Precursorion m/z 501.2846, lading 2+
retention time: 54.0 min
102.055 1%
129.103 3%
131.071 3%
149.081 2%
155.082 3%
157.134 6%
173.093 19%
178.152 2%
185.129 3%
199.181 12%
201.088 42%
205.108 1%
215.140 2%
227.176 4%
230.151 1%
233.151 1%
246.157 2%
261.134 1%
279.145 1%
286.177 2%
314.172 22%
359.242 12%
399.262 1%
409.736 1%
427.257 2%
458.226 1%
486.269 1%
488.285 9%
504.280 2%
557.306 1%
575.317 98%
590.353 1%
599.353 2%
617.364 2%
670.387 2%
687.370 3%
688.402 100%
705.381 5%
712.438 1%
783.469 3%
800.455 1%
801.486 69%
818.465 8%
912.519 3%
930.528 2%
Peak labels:
246.16  y2
359.24  y3
488.29  y4
575.32  y5
688.40  y6
801.49  y7
930.53  y8
201.09  b2
314.17  b3
427.26  b4
912.52  b8
557.31  y5-18
670.39  y6-18
783.47  y7-18
173.09  a2
286.18  a3
399.26  a4
199.18  internal II-28
227.18  internal II
486.27  internal SEIR
102.06  imm E
Likeliest peptide: AEIISEIRA (almost certain)
Modifications: none
Error: -0.7 ppm
Bond coverage: 8 of 8
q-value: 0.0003
Measured neutral mass: 1000.555 Da
Residues whose order the peaks leave open: none

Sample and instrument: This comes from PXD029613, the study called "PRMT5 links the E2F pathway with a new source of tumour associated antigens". The biological source of the sample is Homo sapiens. Experimental condition: strain: HCT116; material: colon cancer cells. The peptides were not produced by a protease digestion step. Instrument used: Orbitrap Fusion Lumos.